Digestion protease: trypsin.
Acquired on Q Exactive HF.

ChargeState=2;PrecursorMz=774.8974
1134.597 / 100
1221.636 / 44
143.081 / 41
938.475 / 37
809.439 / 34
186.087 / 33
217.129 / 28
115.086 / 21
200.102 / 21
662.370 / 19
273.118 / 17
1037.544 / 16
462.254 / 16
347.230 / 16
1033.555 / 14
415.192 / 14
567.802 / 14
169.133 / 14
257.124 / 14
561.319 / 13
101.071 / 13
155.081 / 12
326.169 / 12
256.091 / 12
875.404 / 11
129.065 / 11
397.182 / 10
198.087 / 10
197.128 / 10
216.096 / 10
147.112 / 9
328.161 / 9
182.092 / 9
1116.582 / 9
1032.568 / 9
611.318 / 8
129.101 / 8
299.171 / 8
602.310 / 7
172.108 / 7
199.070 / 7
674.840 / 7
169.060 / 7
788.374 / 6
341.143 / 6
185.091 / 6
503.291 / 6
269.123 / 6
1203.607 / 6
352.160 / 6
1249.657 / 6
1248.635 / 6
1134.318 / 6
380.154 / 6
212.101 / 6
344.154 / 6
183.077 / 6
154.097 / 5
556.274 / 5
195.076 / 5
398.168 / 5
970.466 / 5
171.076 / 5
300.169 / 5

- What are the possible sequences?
  * AAGQSPVEFTVDSLK: 99%

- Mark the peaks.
  immonium Q 101.071, a2 115.086, AG internal 129.065, y1-H2O 129.101, b2 143.081, y1 147.112, PV-CO internal 169.133, a3 172.108, b3-H2O 182.092, SP internal 185.091, GQ internal 186.087, PV internal 197.128, QS-H2O internal 198.087, b3 200.102, QS internal 216.096, AGQ internal 257.124, GQS internal 273.118, PVE internal 326.169, b4 328.161, AGQS internal 344.154, y3 347.230, b5-H2O 397.182, b5-NH3 398.168, b5 415.192, y4 462.254, y5 561.319, y10^2 567.802, y11-H2O^2 602.310, b7 611.318, y6 662.370, y7 809.439, y8 938.475, b10-H2O 970.466, y9 1037.544, y10-H2O 1116.582, y10 1134.597, y11-H2O 1203.607, y11 1221.636

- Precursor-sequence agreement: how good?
  With a calculated m/z of 774.8988, the error comes to -1.9 ppm.